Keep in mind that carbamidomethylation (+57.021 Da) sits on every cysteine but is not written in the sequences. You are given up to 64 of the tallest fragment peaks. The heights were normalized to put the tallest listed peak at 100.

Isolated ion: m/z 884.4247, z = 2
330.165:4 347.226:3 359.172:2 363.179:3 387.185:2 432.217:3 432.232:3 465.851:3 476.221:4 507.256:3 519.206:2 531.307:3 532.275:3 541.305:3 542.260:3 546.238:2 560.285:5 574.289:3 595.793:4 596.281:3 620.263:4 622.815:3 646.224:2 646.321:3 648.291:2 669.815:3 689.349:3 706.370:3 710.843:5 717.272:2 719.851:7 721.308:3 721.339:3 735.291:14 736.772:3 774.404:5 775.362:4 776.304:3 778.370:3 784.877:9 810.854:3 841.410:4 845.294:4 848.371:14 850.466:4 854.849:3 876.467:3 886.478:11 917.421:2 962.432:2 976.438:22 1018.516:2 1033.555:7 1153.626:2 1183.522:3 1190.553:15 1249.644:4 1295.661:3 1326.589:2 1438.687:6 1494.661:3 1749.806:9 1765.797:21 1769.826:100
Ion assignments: y4 519.206 | y5 +T 620.263 | y6 +D 735.291 | y7 +I 848.371 | y8 +Q 976.438 | y9 +K(hib) 1190.553 | y9²⁺ 595.793 | y11 +TF 1438.687 | y11²⁺ 719.851 | b3 +SIE 330.165 | b8 1033.555 | b10 +DT 1249.644 | y6-H2O 717.272 | y11-H2O²⁺ 710.843 | y12-H2O²⁺ 775.362 | b6-H2O 774.404
Match: SIETFK(hib)QIDTDNDR
Match probability: 90%
Elemental formula: C74H118N20O30
Monoisotopic mass: 1766.8323 Da
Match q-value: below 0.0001
Protein match: Peptidyl-prolyl cis-trans isomerase FKBP7 (Fkbp7, O54998)
Protein's organism: Mus musculus
Precursor neutral mass: 1766.835 Da
Order taken from the database: S1-E3, T4-F5, D11-R14

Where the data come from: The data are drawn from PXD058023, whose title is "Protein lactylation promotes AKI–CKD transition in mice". The sample derives from Mus musculus. Recorded for this sample: material: kidney. Proteolysis: trypsin. The experiment used timsTOF Pro as its mass spectrometer. These are deconvoluted peaks, so an ion of higher charge, the precursor included, can appear at its 1+ m/z.